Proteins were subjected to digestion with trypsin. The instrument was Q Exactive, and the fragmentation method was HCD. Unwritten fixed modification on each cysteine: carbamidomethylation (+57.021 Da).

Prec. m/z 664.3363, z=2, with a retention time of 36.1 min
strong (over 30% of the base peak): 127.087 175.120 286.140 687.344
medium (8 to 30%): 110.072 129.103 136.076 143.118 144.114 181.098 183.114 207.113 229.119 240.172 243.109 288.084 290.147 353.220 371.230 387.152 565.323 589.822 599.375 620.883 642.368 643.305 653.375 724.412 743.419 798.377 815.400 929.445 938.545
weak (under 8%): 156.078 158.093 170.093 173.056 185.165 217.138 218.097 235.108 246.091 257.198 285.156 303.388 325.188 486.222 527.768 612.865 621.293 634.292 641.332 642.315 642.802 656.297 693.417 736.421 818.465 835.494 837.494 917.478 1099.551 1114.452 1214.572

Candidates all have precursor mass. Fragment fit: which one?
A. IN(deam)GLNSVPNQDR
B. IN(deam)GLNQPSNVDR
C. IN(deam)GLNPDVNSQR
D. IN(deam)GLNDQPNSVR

The peptide is IN(deam)GLNQPSNVDR (B). Compare the matched b and y ions: 8 for A, 10 for B, 7 for C and 7 for D.

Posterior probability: 0.99
Peak identities:
ion	m/z
y1	175.120
y2	290.147
y6	687.344
y7	815.400
y8	929.445
y10	1099.551
y11	1214.572
b2	229.119
b3	286.140
b6	641.332
y1-NH3	158.093
y7-NH3	798.377
GLN internal	285.156